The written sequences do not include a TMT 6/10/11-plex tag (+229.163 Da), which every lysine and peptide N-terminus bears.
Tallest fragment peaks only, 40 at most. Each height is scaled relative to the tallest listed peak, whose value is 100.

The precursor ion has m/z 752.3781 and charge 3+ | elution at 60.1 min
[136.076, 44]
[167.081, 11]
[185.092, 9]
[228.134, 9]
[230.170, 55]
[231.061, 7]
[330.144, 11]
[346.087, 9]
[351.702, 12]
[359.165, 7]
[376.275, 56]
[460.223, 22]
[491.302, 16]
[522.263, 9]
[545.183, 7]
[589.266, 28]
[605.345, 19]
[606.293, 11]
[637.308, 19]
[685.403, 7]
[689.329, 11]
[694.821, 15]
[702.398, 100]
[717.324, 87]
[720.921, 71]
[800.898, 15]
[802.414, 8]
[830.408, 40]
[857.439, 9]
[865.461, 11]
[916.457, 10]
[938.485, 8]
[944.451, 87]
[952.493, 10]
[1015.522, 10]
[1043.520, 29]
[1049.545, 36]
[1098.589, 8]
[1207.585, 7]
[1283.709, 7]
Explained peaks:
y1+ 376.275
y2+ 491.302
y3+ 605.345
y4+ 702.398
y4++ 351.702
y5+ 865.461
y6+ 952.493
y7+ 1049.545
b2+ 460.223
b3+ 589.266
b4+ 717.324
b5+ 830.408
b6+ 944.451
b7+ 1043.520
a4+ 689.329
a5+ 802.414
a6+ 916.457
a7+ 1015.522
PS-H2O internal 167.081
PS internal 185.092
LN internal 228.134
imm Y 136.076
whole tag 230.170
Best hit: DDEQLNVYPSYPNDK
Assignment confidence: 99%
Mods: only the fixed ones; Chemical formula: C94[13C]8H153N21[15N]2O34; Calculated mass: 2254.1159 Da; Error: -1.5 ppm; Matched intensity: 76%; Bond coverage: 13 of 14; Protein match: Phosphatase Herzog (hzg, M9PFN0); Location: 13-27; Precursor neutral mass: 2254.112 Da

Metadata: Origin (species): Drosophila melanogaster. Sample details: run type: fraction series; strain: w1118; material: thorax (skeletal muscle), male; mixed conditions: age 1 week and 8 weeks; fraction: 1. Proteolytic enzyme: trypsin. Instrument: Orbitrap Fusion (fragmentation by HCD).